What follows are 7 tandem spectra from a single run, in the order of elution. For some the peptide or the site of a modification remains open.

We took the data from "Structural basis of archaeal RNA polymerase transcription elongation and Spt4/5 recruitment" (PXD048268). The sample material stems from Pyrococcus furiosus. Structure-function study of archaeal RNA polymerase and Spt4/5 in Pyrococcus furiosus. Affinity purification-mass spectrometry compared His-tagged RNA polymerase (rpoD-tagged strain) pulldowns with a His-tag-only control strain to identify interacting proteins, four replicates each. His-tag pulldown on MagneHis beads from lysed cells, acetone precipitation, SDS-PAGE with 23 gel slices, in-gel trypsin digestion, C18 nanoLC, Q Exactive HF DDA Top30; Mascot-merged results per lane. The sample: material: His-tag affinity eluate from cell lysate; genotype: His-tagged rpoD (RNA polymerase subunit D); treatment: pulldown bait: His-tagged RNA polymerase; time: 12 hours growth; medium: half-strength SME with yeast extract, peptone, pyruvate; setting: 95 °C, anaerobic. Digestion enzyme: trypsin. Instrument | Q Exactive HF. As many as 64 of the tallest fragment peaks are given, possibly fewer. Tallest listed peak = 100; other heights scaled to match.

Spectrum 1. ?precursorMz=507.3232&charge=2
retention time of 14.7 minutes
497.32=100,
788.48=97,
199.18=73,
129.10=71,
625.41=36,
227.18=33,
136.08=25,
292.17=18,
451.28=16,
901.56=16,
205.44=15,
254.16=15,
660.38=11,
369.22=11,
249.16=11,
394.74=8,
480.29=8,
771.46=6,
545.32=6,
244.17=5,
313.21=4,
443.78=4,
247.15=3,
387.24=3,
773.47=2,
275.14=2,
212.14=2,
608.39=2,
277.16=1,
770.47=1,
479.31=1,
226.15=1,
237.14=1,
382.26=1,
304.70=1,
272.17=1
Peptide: none found

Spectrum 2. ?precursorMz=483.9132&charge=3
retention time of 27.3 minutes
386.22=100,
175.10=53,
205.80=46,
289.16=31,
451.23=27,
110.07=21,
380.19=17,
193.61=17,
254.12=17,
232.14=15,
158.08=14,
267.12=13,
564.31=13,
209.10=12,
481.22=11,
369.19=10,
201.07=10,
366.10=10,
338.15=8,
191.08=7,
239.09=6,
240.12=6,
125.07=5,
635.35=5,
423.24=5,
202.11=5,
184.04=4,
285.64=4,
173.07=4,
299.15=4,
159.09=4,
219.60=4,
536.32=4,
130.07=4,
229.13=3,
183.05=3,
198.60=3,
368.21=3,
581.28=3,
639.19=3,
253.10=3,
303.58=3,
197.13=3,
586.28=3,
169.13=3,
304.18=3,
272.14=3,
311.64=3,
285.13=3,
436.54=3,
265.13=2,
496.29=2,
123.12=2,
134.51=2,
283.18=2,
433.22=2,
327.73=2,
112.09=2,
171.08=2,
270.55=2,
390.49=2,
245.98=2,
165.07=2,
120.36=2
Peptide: none found

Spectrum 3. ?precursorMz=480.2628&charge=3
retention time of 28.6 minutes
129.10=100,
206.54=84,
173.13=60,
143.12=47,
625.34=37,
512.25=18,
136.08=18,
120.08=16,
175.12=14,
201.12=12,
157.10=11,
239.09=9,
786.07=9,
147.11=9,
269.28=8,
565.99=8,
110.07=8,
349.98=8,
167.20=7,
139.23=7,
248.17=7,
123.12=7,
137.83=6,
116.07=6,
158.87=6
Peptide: unknown

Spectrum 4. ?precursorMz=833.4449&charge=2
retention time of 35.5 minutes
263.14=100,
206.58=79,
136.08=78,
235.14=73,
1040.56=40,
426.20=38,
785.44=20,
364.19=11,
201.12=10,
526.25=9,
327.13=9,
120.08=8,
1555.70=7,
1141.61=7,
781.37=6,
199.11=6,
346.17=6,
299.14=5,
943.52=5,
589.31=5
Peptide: VYYVTPGTPVEEAIK
Estimated probability: 0.99
Not ruled out: none found
Explained peaks: 263.14 -> b2, 136.08 -> imm. Y, 235.14 -> a2, 1040.56 -> y10, 426.20 -> b3, 785.44 -> y7, 364.19 -> internal YVT, 201.12 -> internal VT, 526.25 -> internal PVEEA, 327.13 -> internal YY, 1141.61 -> y11, 199.11 -> internal TP, 346.17 -> internal YVT-H2O, 299.14 -> internal YY-CO, 943.52 -> y9, 589.31 -> y5

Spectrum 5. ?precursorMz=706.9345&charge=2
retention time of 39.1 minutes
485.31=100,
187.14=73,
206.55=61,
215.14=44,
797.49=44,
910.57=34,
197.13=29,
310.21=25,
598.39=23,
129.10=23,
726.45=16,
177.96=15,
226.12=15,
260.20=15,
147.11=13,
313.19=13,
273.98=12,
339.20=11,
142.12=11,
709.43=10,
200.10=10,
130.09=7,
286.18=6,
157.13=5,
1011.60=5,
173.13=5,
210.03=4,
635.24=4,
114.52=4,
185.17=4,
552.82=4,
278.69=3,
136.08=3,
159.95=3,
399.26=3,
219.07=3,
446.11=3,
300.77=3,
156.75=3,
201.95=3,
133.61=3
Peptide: none found

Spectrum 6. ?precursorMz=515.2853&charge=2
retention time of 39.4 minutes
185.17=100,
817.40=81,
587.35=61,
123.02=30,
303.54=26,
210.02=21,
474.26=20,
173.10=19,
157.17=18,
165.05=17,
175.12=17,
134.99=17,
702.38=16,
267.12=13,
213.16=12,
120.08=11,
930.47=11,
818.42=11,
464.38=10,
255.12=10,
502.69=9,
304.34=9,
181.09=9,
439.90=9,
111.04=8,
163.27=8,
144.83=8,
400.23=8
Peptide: VLDDLGLER
Estimated probability: 0.99
Not ruled out: none found
Explained peaks: 185.17 -> a2, 817.40 -> y7, 587.35 -> y5, 474.26 -> y4, 175.12 -> y1, 702.38 -> y6, 213.16 -> b2, 400.23 -> y3-NH3

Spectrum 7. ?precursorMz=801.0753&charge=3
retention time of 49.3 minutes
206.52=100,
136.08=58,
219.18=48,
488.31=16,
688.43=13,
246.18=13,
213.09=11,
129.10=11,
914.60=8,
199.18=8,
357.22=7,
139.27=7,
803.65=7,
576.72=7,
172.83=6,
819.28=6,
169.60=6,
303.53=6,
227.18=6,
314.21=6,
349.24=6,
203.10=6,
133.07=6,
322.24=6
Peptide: ETYEGTYDKDEGVILSILEVK
Estimated probability: 0.60
Not ruled out: none found
Explained peaks: 136.08 -> imm. Y, 488.31 -> y4, 688.43 -> y6, 246.18 -> y2, 213.09 -> b2-H2O, 129.10 -> y1-H2O, 914.60 -> y8, 357.22 -> y3-H2O, 314.21 -> internal ILS, 203.10 -> a2